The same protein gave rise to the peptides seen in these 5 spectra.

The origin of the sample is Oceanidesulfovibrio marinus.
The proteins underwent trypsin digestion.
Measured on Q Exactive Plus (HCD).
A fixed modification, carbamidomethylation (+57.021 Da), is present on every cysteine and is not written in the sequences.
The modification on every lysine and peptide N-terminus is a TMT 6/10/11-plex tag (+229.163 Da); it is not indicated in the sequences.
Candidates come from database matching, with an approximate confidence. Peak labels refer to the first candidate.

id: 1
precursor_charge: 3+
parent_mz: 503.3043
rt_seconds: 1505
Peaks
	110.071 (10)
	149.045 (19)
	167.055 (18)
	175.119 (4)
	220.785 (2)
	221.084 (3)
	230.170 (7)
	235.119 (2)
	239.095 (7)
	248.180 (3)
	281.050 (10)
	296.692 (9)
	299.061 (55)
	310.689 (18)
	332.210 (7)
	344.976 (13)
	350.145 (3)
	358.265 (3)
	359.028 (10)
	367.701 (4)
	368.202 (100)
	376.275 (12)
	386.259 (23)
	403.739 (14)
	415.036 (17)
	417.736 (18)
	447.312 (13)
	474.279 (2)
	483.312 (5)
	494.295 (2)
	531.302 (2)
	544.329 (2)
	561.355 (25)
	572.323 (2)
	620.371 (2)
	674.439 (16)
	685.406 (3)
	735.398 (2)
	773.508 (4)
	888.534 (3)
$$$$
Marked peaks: [(376.275, "y1"), (447.312, "y2"), (561.355, "y3"), (674.439, "y4"), (773.508, "y5"), (888.534, "y6"), (386.259, "b2"), (483.312, "b3"), (620.371, "b4"), (310.689, "b4²⁺"), (735.398, "b5"), (368.202, "b5²⁺"), (417.736, "b6²⁺"), (474.279, "b7²⁺"), (531.302, "b8²⁺"), (544.329, "y3-NH3"), (358.265, "a2"), (235.119, "int PH"), (350.145, "int PHD"), (110.071, "immonium H"), (230.170, "intact tag")]
Match: GVPHDVLNAK [0.99]

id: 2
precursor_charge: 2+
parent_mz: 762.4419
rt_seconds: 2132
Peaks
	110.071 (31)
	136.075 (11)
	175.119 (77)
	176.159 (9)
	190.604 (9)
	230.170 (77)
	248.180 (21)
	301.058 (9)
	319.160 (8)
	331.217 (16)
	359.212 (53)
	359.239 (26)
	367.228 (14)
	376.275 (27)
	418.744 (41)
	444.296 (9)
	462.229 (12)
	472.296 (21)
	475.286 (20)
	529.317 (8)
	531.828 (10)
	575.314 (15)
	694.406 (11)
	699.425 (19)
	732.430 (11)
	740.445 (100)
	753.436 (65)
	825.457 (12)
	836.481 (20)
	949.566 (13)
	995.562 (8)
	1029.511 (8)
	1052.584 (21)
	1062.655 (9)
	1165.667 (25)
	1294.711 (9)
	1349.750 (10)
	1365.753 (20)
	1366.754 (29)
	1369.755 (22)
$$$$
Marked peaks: [(175.119, "y1"), (462.229, "y4"), (575.314, "y5"), (825.457, "y7"), (995.562, "y9"), (1052.584, "y10"), (1165.667, "y11"), (359.212, "b1"), (472.296, "b2"), (529.317, "b3"), (699.425, "b5"), (836.481, "b6"), (418.744, "b6²⁺"), (949.566, "b7"), (475.286, "b7²⁺"), (1062.655, "b8"), (531.828, "b8²⁺"), (1349.750, "b11"), (331.217, "a1"), (444.296, "a2"), (753.436, "precursor-H2O²⁺"), (110.071, "immonium H"), (230.170, "intact tag")]
Match: ELGGLHILGTER [0.99]

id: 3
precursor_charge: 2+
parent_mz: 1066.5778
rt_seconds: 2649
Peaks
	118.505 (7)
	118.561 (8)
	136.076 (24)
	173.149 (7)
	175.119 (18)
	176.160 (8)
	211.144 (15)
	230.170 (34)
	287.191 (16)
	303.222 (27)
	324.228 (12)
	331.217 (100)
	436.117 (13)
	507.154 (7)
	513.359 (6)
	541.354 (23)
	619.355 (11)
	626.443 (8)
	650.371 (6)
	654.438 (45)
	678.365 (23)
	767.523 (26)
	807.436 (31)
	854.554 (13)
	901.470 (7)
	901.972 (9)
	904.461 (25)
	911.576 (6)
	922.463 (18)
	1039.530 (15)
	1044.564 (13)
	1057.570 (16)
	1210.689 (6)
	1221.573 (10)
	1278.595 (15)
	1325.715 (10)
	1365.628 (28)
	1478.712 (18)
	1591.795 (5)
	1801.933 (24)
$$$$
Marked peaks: [(175.119, "y1"), (619.355, "y5"), (807.436, "y7"), (922.463, "y8"), (1221.573, "y11"), (1278.595, "y12"), (1365.628, "y13"), (1478.712, "y14"), (1591.795, "y15"), (1801.933, "y17"), (901.470, "y17²⁺"), (331.217, "b1"), (541.354, "b3"), (654.438, "b4"), (767.523, "b5"), (854.554, "b6"), (911.576, "b7"), (1210.689, "b10"), (1325.715, "b11"), (303.222, "a1"), (513.359, "a3"), (626.443, "a4"), (1057.570, "precursor-H2O²⁺"), (211.144, "int PL"), (324.228, "int PLI"), (136.076, "immonium Y"), (230.170, "intact tag"), (901.972, "y17²⁺ M+1")]
Match: TPLIISGPSDDSTPLYAR [0.99]

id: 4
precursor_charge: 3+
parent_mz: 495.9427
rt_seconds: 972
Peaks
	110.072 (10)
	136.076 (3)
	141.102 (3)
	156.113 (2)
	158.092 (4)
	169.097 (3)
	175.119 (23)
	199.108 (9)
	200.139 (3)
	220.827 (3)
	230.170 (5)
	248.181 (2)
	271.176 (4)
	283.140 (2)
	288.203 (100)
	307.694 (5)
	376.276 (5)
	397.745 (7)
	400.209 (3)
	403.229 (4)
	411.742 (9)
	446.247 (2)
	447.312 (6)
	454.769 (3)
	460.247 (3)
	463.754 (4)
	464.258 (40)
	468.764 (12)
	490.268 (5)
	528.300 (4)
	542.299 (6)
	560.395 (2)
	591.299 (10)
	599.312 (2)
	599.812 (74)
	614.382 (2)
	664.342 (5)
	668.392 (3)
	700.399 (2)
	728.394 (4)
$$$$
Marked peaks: [(175.119, "y1"), (288.203, "y2"), (403.229, "y3"), (664.342, "y5"), (614.382, "b3"), (307.694, "b3²⁺"), (411.742, "b5²⁺"), (468.764, "b6²⁺"), (542.299, "b7²⁺"), (599.812, "b8²⁺"), (158.092, "y1-NH3"), (271.176, "y2-NH3"), (668.392, "b4-NH3"), (460.247, "b6-NH3²⁺"), (591.299, "b8-NH3²⁺"), (490.268, "precursor-NH3³⁺"), (110.072, "immonium H"), (230.170, "intact tag")]
Match: RVEAHNFDIR [0.99]

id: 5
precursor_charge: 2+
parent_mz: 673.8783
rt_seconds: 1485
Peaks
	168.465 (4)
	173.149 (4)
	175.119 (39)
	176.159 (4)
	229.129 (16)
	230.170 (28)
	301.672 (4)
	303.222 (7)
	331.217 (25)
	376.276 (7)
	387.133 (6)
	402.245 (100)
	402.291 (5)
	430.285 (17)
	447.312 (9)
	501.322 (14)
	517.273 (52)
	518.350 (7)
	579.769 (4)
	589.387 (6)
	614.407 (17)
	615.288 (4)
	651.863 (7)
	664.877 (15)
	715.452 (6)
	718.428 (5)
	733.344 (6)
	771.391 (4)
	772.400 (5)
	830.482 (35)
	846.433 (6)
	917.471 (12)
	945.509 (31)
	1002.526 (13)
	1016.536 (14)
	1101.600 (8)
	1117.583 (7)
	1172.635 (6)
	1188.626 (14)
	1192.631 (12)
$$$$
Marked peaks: [(175.119, "y1"), (402.245, "y4"), (517.273, "y5"), (733.344, "y7"), (846.433, "y8"), (917.471, "y9"), (1016.536, "y10"), (331.217, "b1"), (430.285, "b2"), (501.322, "b3"), (614.407, "b4"), (715.452, "b5"), (830.482, "b6"), (945.509, "b7"), (1002.526, "b8"), (1101.600, "b9"), (1172.635, "b10"), (229.129, "y2-NH3"), (303.222, "a1"), (402.291, "a2"), (664.877, "precursor-H2O²⁺"), (230.170, "intact tag")]
Match: TVALTDDGVAR [0.99]

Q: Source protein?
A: Protein translocase subunit SecA (secA, A0A6P1ZP92).

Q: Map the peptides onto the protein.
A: TPLIISGPSDDSTPLYAR (221-238), TVALTDDGVAR (260-270), GVPHDVLNAK (455-464), ELGGLHILGTER (503-514), RVEAHNFDIR (586-595).

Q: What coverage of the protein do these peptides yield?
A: 61 of 839 amino acid residues (7%).